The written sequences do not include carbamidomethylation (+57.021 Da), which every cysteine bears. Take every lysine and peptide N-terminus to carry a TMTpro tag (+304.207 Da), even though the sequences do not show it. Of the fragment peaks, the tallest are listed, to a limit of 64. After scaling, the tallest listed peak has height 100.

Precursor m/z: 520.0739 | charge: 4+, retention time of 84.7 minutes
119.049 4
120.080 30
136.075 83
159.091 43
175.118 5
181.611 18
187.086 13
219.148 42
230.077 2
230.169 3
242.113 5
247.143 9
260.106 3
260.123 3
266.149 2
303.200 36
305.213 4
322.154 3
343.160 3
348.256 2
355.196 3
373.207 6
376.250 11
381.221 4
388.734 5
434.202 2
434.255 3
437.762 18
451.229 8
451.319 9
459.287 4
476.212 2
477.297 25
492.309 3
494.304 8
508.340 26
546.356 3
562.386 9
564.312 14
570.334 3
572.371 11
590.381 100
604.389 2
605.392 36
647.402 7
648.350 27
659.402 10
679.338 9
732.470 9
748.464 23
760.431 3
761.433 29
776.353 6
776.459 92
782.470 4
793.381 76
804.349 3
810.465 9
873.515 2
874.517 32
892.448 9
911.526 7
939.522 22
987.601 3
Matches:
* EVDILISTALIPGK, 0.99
Modifications: only the fixed ones
Elemental formula: C83[13C]14H167N17[15N]4O27
Matched intensity: 20%
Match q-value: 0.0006
Protein match: NAD(P) transhydrogenase, mitochondrial (NNT, Q13423)
Precursor neutral mass: 2076.266 Da
Fragment ions: [(451.319, "y(1)"), (508.340, "y(2)"), (605.392, "y(3)"), (303.200, "y(3)^2"), (434.255, "b(1)"), (648.350, "b(3)"), (761.433, "b(4)"), (874.517, "b(5)"), (987.601, "b(6)"), (305.213, "cleaved tag")]

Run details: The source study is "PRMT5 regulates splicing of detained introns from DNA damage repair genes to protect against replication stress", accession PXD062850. Sampled organism(s): Homo sapiens. Conditions of this sample: material: Merkel cell carcinoma cells. The digestion used trypsin. Mass spectrometer: Orbitrap Eclipse. Fragmentation method: HCD.